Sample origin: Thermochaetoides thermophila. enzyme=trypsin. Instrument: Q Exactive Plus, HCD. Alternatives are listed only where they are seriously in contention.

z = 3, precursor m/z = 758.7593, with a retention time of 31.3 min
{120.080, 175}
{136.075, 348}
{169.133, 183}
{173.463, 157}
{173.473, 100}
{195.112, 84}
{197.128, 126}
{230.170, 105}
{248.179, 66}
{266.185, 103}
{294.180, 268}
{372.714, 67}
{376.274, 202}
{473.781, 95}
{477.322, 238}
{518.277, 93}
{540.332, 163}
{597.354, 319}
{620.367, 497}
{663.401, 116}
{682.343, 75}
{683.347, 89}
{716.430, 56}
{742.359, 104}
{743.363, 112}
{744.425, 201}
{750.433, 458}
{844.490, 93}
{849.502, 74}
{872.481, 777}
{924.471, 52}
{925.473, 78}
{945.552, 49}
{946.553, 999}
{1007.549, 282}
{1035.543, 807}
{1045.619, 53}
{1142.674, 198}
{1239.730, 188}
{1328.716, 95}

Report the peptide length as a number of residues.
It contains 17 residues.

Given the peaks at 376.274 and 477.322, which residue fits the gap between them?
Gap 101.048: threonine (T), residue mass 101.048.

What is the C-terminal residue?
Lysine, i.e. K.

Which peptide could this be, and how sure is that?
[TMT6plex]-GPGVGFQYPPVPVSWTK[TMT6plex] (confident, 99%)

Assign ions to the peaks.
376.27  y1
477.32  y2
663.40  y3
750.43  y4
849.50  y5
946.55  y6
473.78  y6 2+
1045.62  y7
1142.67  y8
1239.73  y9
620.37  y9 2+
540.33  b4
597.35  b5
744.43  b6
872.48  b7
1035.54  b8
1328.72  b11
716.43  a6
844.49  a7
1007.55  a8
169.13  int. PV-CO
195.11  int. PP
197.13  int. PV
294.18  int. PPV
120.08  imm F
136.08  imm Y
230.17  intact tag